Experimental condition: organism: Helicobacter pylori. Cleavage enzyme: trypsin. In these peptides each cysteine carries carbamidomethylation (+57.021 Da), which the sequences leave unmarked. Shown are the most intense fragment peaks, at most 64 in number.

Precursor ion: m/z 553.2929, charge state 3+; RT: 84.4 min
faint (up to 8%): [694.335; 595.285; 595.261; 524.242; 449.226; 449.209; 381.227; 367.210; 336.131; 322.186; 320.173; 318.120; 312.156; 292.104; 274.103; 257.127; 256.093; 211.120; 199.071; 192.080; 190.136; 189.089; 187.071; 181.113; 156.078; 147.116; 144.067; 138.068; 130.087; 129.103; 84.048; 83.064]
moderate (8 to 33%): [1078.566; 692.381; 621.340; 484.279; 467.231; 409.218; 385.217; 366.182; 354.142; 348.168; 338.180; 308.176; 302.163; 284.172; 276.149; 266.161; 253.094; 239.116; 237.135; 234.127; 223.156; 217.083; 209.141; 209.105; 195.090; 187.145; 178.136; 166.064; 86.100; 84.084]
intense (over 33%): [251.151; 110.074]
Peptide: LHDTIGESLAHVTHK [almost certain, 99%]
Modified residues: none
Molecular formula: C72H116N22O23
Monoisotopic mass: 1656.8584 Da
Precursor mass error: -0.9 ppm
Bonds covered: 10 of 14
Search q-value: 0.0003
From protein: Catalase (katA, P77872)
Protein positions: 444-458
Measured neutral mass: 1656.857 Da
Peak identities:
251.151	b2
366.182	b3
284.172	y2
223.156	a2
385.217	y3
266.161	y2-H2O
338.180	a3
621.340	y5
409.218	int(SLAH)
467.231	b4
354.142	int(HDT)
348.168	b3-H2O
692.381	y6
484.279	y4
1078.566	y10
449.209	b4-H2O
130.087	y1-NH3
129.103	y1-H2O
367.210	y3-H2O
274.103	int(GES)
336.131	int(HDT-H2O)
256.093	int(GES-H2O)
147.116	y1
322.186	int(LAH)